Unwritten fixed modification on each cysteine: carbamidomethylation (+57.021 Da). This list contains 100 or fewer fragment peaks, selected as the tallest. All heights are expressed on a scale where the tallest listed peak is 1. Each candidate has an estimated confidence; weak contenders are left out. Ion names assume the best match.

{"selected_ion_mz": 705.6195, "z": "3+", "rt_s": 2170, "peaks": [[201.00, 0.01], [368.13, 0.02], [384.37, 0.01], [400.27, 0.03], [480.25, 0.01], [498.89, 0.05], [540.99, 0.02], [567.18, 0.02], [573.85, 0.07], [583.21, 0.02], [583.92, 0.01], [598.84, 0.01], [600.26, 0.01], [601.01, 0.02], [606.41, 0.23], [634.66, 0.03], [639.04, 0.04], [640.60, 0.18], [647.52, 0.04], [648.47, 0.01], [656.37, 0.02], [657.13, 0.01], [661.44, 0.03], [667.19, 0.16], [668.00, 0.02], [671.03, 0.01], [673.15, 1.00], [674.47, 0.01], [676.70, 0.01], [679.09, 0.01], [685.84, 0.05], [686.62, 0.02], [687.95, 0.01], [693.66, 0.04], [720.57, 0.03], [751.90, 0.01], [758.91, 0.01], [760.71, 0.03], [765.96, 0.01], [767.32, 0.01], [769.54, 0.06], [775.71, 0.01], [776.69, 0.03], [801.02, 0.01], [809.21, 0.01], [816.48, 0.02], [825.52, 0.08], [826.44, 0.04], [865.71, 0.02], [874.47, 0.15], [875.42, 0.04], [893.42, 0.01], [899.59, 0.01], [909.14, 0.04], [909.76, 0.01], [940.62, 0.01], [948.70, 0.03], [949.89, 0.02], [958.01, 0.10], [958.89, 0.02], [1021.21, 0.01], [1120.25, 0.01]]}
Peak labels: b3 368.13 | y4 400.27 | y9^2+ 498.89 | y17-H3PO4^3+ or y11^2+ 606.41 | y17^3+ 639.04 | b13-H3PO4^2+ 661.44 | prec-H3PO4^3+ 673.15 | y13^2+ 685.84 | y14-H3PO4^2+ 720.57 | y14^2+ 769.54 | y16-H3PO4^2+ 825.52 | y16^2+ 874.47 | y17-H3PO4^2+ 909.14 | y17^2+ 958.01
Peptide: SLS(ph)PLS(ph)GTTDTKAES(ph)PAGR, low, 60%; SLS(ph)PLSGT(ph)TDTKAES(ph)PAGR, very low, 20%; SLS(ph)PLSGTT(ph)DTKAES(ph)PAGR, very low, 10%; SLS(ph)PLSGTTDT(ph)KAES(ph)PAGR, very low, 5%
Species: Mus musculus
Observed mass: 2113.837 Da

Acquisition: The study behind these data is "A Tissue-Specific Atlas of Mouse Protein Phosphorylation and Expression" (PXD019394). The biological material was derived from Mus musculus. Experimental condition: run type: fraction series; material: testis; extract: phosphopeptides, SCX-IMAC enrichment; fraction: 2. Digested with trypsin. Instrument = LTQ Orbitrap; fragmentation = CID. Low-resolution MS/MS; allow 0.5 m/z on fragment masses.